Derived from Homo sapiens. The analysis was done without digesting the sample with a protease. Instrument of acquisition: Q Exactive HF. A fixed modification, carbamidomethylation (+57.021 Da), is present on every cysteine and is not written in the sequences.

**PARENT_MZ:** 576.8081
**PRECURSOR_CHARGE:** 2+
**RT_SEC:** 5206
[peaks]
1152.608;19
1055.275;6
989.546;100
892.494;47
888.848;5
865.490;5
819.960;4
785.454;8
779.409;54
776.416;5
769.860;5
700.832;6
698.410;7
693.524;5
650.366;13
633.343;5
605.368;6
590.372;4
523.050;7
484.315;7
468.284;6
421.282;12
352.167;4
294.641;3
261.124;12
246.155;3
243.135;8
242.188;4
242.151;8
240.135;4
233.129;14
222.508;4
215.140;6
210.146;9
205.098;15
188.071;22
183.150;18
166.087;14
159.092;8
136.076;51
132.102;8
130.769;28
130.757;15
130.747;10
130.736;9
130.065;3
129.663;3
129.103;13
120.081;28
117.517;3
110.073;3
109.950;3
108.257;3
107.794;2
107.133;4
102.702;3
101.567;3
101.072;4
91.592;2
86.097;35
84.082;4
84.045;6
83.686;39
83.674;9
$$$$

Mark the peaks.
E-H2O immonium = 84.045, K-NH3 immonium = 84.082, L/I immonium = 86.097, F immonium = 120.081, Y immonium = 136.076, W immonium = 159.092, y1 = 205.098, internal LE-CO = 215.140, a2 = 233.129, internal KI = 242.188, internal LE = 243.135, b2 = 261.124, y2 = 352.167, internal PLEK = 468.284, internal LEKI = 484.315, y5-NH3 = 633.343, y5 = 650.366, y6 = 779.409, y7 = 892.494, y8 = 989.546, parent = 1152.608

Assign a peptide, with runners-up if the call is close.
YPLEKIGFW 99%

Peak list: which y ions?
y1, y2, y5, y6, y7 and y8.

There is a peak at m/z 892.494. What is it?
The peak at m/z 892.494 belongs to y7, i.e. the last 7 residues (LEKIGFW), charge 1+.

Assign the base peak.
The annotation at m/z 989.546 is y8, which stands for the last 8 residues (PLEKIGFW), charge 1+.

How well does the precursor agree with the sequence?
Calculated m/z 576.8080 implies an error of +0.1 ppm.